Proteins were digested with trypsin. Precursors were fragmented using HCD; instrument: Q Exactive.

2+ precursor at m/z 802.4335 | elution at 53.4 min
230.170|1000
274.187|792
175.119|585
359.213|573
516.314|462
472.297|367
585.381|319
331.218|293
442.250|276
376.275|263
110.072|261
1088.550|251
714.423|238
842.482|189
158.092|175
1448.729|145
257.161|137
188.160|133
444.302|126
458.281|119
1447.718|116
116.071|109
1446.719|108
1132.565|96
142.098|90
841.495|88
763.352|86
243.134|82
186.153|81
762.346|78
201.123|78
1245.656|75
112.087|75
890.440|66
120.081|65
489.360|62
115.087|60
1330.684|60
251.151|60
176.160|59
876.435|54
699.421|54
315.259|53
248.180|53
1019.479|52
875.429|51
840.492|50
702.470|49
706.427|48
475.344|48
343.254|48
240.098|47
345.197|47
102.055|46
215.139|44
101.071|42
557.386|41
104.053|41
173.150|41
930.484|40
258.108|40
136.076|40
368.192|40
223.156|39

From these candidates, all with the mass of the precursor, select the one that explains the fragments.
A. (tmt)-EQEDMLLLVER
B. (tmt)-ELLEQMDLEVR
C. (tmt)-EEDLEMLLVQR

Candidate B. Matching b and y ions: 5 for A, 14 for B and 3 for C.

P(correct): 99%
Peak annotations: 230.17 -> intact tag | 274.19 -> y2 | 175.12 -> y1 | 359.21 -> b1 | 516.31 -> y4 | 472.30 -> b2 | 585.38 -> b3 | 331.22 -> a1 | 1088.55 -> b7 | 714.42 -> b4 | 842.48 -> b5 | 158.09 -> y1-NH3 | 257.16 -> y2-NH3 | 444.30 -> a2 | 1132.57 -> y9 | 243.13 -> internal LE | 1245.66 -> y10 | 112.09 -> immonium R-NH3 | 890.44 -> y7 | 1330.68 -> b9 | 1019.48 -> y8 | 240.10 -> internal EQ-H2O | 102.06 -> immonium E | 215.14 -> internal LE-CO | 101.07 -> immonium Q | 557.39 -> a3 | 104.05 -> immonium M | 258.11 -> internal EQ